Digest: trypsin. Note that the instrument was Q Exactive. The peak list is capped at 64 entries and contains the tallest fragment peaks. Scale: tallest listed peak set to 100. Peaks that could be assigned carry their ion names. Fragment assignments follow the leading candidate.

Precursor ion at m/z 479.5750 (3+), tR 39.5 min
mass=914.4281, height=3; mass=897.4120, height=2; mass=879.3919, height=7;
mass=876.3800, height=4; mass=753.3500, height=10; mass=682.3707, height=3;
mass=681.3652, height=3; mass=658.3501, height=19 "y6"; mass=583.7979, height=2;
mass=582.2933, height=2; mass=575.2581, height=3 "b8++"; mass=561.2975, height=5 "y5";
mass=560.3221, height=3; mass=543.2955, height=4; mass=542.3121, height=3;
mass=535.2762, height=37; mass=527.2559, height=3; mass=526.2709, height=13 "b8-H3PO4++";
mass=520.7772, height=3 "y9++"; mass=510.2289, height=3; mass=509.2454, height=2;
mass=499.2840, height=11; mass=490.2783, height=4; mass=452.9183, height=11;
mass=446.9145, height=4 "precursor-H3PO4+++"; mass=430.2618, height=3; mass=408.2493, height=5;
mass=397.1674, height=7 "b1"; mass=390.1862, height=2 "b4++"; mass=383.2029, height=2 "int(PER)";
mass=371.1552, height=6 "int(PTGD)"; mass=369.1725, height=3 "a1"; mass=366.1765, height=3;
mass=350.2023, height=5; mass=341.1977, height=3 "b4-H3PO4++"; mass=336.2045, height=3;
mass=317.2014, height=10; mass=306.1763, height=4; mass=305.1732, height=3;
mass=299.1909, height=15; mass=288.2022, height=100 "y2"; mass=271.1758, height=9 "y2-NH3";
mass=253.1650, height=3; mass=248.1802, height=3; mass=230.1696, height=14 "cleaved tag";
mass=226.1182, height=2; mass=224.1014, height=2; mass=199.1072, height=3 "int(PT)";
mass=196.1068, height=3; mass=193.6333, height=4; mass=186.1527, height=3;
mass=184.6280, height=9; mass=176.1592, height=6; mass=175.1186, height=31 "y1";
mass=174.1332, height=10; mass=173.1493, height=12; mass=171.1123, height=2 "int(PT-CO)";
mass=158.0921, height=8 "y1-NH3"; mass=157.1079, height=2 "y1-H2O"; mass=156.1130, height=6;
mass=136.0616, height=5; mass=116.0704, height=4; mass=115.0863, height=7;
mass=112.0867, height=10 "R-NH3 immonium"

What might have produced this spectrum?
(+229.16)-S(+79.97)PERPTGDLR - confident

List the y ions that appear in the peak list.
y1, y2, y5, y6 and y9.

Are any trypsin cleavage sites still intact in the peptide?
The peptide contains none.

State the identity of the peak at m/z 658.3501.
Ion: y6. m/z: 658.3501. Corresponds to the last 6 residues (PTGDLR), charge 1+.